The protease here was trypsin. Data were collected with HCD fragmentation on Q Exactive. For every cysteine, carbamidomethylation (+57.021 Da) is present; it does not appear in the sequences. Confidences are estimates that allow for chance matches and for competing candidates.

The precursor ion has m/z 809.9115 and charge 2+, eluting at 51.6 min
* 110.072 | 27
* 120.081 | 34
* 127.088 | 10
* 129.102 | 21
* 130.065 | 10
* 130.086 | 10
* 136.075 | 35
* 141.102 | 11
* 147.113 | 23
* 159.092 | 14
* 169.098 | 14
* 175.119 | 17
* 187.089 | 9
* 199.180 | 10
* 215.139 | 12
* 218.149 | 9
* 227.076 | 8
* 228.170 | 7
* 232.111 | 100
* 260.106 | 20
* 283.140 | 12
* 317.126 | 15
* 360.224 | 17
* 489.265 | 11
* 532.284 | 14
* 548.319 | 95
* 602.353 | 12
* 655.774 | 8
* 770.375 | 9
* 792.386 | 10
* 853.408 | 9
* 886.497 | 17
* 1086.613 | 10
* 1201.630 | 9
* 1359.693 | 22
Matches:
1. CVGTDSINAVLEAAAK (0.99)
Mods: only the fixed ones; Intensity explained: 41%; Bond coverage: 10 of 15; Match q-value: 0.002; Residues the ladder does not order: C1-V2, S6-I7, N8-V10
Labelled peaks: 129.102 y1-H2O | 130.086 y1-NH3 | 147.113 y1 | 218.149 y2 | 232.111 a2 | 260.106 b2 | 317.126 b3 | 360.224 y4 | 489.265 y5 | 602.353 y6 | 886.497 y9 | 1086.613 y11 | 1201.630 y12